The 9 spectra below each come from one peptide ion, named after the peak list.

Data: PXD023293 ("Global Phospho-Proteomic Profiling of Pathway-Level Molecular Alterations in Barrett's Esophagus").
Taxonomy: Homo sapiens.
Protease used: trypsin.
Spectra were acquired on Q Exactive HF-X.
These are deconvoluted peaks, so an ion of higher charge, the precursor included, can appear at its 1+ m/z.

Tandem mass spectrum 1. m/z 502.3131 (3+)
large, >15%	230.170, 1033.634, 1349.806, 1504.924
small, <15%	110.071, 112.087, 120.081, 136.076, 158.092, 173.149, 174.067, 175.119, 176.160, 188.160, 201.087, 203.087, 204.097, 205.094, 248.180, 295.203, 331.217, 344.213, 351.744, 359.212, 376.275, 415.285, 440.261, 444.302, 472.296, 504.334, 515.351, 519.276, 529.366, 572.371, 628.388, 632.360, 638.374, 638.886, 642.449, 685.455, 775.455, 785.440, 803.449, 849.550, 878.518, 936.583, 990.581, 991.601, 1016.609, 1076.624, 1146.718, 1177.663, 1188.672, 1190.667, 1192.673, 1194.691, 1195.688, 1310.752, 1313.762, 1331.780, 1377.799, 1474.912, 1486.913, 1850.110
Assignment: (tmt)-ELPSFLGK(tmt)R
Match confidence: confident
Calculated mass: 1503.9179 Da
Error: -0.3 ppm
Bonds covered: 7 of 8
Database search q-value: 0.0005
Taxon: Homo sapiens
Peaks accounted for: 175.119 is y_1, 295.203 is y_3^2, 351.744 is y_4^2, 849.550 is y_5, 936.583 is y_6, 1033.634 is y_7, 1146.718 is y_8, 359.212 is b_1, 472.296 is b_2, 803.449 is b_5, 158.092 is y_1-NH3, 515.351 is y_2-NH3, 572.371 is y_3-NH3, 685.455 is y_4-NH3, 1016.609 is y_7-NH3, 638.374 is b_4-H2O, 785.440 is b_5-H2O, 331.217 is a_1, 444.302 is a_2, 775.455 is a_5, 1504.924 is precursor, 112.087 is imm(R-NH3), 120.081 is imm(F), 230.170 is cleaved tag

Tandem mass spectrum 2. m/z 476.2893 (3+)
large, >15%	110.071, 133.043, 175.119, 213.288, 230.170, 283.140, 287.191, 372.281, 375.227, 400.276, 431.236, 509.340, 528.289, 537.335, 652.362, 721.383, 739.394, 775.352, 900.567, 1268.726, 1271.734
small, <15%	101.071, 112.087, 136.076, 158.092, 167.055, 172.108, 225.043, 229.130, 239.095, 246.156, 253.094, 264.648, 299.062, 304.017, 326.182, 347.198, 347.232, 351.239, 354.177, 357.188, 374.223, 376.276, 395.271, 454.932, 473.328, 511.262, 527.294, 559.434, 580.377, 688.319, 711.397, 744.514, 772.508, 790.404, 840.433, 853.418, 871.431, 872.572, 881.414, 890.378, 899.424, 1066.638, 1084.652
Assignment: (tmt)-K(tmt)NAQPSPAR
Match confidence: fairly confident
Calculated mass: 1425.8458 Da
Error: +0.2 ppm
Bonds covered: 7 of 8
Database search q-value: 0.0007
Taxon: Homo sapiens
Peaks accounted for: 175.119 is y_1, 246.156 is y_2, 172.108 is y_3^2, 527.294 is y_5, 840.433 is y_8, 351.239 is b_2^2, 772.508 is b_3, 900.567 is b_4, 1084.652 is b_6, 158.092 is y_1-NH3, 229.130 is y_2-NH3, 326.182 is y_3-NH3, 1066.638 is b_6-H2O, 559.434 is a_1, 744.514 is a_3, 872.572 is a_4, 101.071 is imm(Q), 112.087 is imm(R-NH3), 230.170 is cleaved tag

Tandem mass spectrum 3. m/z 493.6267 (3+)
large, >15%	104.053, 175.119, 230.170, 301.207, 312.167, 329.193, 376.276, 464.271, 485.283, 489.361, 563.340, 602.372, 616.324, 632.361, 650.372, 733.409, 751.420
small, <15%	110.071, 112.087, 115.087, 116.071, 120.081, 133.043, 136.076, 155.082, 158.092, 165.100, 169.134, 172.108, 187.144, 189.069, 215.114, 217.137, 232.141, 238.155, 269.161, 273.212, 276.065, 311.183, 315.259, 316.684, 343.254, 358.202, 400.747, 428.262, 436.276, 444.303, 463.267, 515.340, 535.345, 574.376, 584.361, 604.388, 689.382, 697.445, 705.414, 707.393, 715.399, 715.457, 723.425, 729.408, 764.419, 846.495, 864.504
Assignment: (tmt)-ITASLC(cam)DLK(tmt)
Match confidence: fairly confident
Calculated mass: 1477.8580 Da
Error: +0.2 ppm
Bonds covered: 8 of 8
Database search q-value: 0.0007
Taxon: Homo sapiens
Peaks accounted for: 376.276 is y_1, 489.361 is y_2, 604.388 is y_3, 764.419 is y_4, 343.254 is b_1, 444.303 is b_2, 515.340 is b_3, 602.372 is b_4, 715.457 is b_5, 584.361 is b_4-H2O, 697.445 is b_5-H2O, 315.259 is a_1, 574.376 is a_4, 133.043 is imm(C(cam)), 230.170 is cleaved tag

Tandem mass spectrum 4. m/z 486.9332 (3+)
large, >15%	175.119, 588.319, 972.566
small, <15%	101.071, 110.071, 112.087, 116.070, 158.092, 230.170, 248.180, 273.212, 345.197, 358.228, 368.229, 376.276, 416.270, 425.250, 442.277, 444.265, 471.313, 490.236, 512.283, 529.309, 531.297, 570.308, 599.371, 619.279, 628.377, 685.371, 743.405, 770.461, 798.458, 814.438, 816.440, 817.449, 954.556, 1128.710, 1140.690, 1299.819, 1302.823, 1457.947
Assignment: (tmt)-QIQQLESNNR
Match confidence: fairly confident
Calculated mass: 1457.7789 Da
Error: -0.8 ppm
Bonds covered: 6 of 9
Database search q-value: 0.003
Taxon: Homo sapiens
Peaks accounted for: 175.119 is y_1, 490.236 is y_4, 619.279 is y_5, 358.228 is b_1, 471.313 is b_2, 599.371 is b_3, 158.092 is y_1-NH3, 101.071 is imm(Q), 112.087 is imm(R-NH3), 230.170 is cleaved tag

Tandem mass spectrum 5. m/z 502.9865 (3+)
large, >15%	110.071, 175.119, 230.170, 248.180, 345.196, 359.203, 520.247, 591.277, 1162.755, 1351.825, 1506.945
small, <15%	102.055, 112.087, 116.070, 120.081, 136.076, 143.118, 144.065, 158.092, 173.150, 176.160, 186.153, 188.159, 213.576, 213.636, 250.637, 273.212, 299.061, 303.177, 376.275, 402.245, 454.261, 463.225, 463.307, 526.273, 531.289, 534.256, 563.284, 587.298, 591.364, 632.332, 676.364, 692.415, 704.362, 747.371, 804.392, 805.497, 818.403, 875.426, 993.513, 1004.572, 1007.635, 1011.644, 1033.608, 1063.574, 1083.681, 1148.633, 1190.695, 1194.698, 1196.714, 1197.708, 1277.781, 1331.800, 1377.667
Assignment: (tmt)-DK(tmt)LGSTAK(tmt)
Match confidence: fairly confident
Calculated mass: 1505.9386 Da
Error: -0.6 ppm
Bonds covered: 4 of 7
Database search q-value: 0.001
Taxon: Homo sapiens
Peaks accounted for: 376.275 is y_1, 692.415 is y_5, 805.497 is y_6, 1162.755 is y_7, 345.196 is b_1, 1506.945 is precursor, 230.170 is cleaved tag

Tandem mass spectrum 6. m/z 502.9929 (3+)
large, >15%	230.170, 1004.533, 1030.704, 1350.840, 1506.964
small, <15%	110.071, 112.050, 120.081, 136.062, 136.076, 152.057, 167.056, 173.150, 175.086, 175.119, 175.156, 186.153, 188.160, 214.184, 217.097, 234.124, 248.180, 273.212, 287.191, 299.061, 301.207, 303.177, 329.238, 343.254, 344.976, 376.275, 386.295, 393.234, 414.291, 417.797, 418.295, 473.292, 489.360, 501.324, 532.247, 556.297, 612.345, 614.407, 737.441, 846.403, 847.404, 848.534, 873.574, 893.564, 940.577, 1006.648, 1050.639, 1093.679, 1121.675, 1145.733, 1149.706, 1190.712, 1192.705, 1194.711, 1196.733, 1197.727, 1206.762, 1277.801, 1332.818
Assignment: (tmt)-ALSIC(cam)K(tmt)K(tmt)
Match confidence: fairly confident
Calculated mass: 1505.9572 Da
Error: -0.2 ppm
Bonds covered: 5 of 6
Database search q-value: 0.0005
Taxon: Homo sapiens
Peaks accounted for: 376.275 is y_1, 893.564 is y_3, 1006.648 is y_4, 1093.679 is y_5, 1206.762 is y_6, 301.207 is b_1, 414.291 is b_2, 501.324 is b_3, 614.407 is b_4, 273.212 is a_1, 386.295 is a_2, 1506.964 is precursor, 230.170 is cleaved tag

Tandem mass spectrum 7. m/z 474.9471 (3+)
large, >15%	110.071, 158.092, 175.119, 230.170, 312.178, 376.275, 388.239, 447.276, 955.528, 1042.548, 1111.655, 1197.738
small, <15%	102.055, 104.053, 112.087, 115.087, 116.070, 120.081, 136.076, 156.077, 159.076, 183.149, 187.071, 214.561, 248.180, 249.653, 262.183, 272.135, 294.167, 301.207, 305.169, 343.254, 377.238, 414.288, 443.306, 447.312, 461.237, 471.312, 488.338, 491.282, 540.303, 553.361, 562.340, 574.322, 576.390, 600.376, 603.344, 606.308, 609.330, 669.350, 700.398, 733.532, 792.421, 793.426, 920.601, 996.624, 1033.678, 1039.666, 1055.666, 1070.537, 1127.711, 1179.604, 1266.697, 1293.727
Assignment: (tmt)-FYVK(tmt)DHR
Match confidence: fairly confident
Calculated mass: 1421.8185 Da
Error: +0.7 ppm
Bonds covered: 5 of 6
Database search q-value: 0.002
Taxon: Homo sapiens
Peaks accounted for: 175.119 is y_1, 312.178 is y_2, 377.238 is b_1, 540.303 is b_2, 996.624 is b_4, 1111.655 is b_5, 158.092 is y_1-NH3, 294.167 is y_2-H2O, 110.071 is imm(H), 112.087 is imm(R-NH3), 120.081 is imm(F), 136.076 is imm(Y), 230.170 is cleaved tag

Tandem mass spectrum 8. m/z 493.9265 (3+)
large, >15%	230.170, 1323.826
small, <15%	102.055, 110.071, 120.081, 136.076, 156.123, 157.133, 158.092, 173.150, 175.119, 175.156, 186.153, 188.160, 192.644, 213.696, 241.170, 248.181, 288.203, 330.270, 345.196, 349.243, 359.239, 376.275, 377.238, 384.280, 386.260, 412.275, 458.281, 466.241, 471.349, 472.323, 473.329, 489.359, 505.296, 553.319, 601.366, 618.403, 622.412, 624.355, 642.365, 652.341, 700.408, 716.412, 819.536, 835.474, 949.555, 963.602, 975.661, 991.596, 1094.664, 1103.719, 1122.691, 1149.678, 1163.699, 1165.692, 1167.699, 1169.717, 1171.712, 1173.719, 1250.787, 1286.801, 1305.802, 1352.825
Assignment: (tmt)-DLPSADSVQYR
Match confidence: fairly confident
Calculated mass: 1478.7568 Da
Error: +0.6 ppm
Bonds covered: 6 of 10
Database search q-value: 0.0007
Taxon: Homo sapiens
Peaks accounted for: 175.119 is y_1, 466.241 is y_3, 652.341 is y_5, 345.196 is b_1, 458.281 is b_2, 642.365 is b_4, 158.092 is y_1-NH3, 624.355 is b_4-H2O, 136.076 is imm(Y), 230.170 is cleaved tag

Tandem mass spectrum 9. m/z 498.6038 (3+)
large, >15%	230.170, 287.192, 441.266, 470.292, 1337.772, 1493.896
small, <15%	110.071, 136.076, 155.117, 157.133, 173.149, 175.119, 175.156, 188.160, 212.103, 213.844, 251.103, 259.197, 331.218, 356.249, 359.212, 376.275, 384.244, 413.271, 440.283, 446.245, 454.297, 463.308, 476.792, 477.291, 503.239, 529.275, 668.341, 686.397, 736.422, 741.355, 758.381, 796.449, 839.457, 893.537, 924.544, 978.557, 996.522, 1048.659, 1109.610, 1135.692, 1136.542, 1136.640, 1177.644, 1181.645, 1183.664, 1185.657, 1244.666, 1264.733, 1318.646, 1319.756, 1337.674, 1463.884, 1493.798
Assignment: (tmt)-C(cam)RPDLC(cam)SK(tmt)
Match confidence: fairly confident
Calculated mass: 1492.7896 Da
Error: -0.0 ppm
Bonds covered: 3 of 7
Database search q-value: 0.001
Taxon: Homo sapiens
Peaks accounted for: 376.275 is y_1, 463.308 is y_2, 736.422 is y_4, 758.381 is b_4, 529.275 is b_2-NH3, 741.355 is b_4-NH3, 1493.798 is precursor, 230.170 is cleaved tag